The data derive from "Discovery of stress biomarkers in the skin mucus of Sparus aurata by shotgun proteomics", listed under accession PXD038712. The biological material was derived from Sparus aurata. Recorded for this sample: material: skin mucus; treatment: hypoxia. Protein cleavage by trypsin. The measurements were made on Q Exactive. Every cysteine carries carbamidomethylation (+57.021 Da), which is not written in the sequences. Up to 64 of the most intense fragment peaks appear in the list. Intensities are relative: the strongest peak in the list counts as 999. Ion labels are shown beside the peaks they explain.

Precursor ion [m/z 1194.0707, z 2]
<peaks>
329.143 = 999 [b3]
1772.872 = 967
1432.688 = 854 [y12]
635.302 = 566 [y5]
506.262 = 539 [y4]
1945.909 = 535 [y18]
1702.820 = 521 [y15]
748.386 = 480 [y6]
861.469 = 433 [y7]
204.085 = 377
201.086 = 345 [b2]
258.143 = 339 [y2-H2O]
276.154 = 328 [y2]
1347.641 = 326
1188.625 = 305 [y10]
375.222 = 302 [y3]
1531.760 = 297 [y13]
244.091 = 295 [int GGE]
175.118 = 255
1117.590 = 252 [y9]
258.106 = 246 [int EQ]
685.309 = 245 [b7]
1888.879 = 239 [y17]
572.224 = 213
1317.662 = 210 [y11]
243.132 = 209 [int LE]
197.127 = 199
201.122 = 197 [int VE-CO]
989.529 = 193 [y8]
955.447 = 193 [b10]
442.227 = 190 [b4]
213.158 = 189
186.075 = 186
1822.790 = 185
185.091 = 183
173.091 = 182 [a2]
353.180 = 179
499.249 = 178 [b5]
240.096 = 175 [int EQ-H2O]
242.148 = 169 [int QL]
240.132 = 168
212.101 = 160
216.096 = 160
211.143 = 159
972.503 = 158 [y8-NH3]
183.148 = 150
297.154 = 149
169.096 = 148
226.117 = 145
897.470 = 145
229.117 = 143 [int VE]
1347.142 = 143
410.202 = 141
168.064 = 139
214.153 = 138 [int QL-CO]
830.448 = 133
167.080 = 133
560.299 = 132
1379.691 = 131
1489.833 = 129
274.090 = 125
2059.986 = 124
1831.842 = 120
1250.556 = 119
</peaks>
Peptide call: AEQLGGEGNVDEAQQLLEMVEK (99%)
Elemental formula: C99H163N27O39S; Cleavages seen: 17 of 21; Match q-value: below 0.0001; Neutral mass: 2386.127 Da